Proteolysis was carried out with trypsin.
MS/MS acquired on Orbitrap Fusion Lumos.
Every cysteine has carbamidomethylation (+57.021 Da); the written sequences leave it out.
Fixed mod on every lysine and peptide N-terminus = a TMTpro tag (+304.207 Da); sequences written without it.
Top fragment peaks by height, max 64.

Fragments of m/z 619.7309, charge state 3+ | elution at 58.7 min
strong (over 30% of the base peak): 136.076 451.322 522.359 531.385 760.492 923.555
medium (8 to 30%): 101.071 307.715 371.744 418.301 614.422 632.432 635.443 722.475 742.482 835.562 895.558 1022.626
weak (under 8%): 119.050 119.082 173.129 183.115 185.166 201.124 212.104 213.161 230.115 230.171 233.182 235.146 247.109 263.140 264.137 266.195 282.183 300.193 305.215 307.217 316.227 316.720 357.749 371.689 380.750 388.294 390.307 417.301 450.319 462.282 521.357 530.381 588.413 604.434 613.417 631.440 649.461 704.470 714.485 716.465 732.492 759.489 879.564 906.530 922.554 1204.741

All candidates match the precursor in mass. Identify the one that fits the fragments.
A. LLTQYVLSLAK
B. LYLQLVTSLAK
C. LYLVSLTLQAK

Answer: A, LLTQYVLSLAK.

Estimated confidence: confident
Explained peaks: {"760.492": "b4", "136.076": "Y immonium", "522.359": "y2", "923.555": "b5", "451.322": "y1", "531.385": "b2", "418.301": "b1", "722.475": "y4", "632.432": "b3", "614.422": "b3-H2O", "742.482": "b4-H2O", "635.443": "y3", "835.562": "y5", "101.071": "Q immonium", "1022.626": "b6", "895.558": "a5", "173.129": "internal LS-CO", "732.492": "a4", "230.115": "internal TQ", "305.215": "intact tag", "235.146": "internal YV-CO", "201.124": "internal LS", "212.104": "internal TQ-H2O", "282.183": "internal VLS-H2O", "390.307": "a1", "1204.741": "b8-H2O", "704.470": "y4-H2O", "263.140": "internal YV", "906.530": "b5-NH3", "213.161": "internal VL", "183.115": "internal LS-H2O", "185.166": "internal VL-CO", "300.193": "internal VLS", "604.434": "a3"}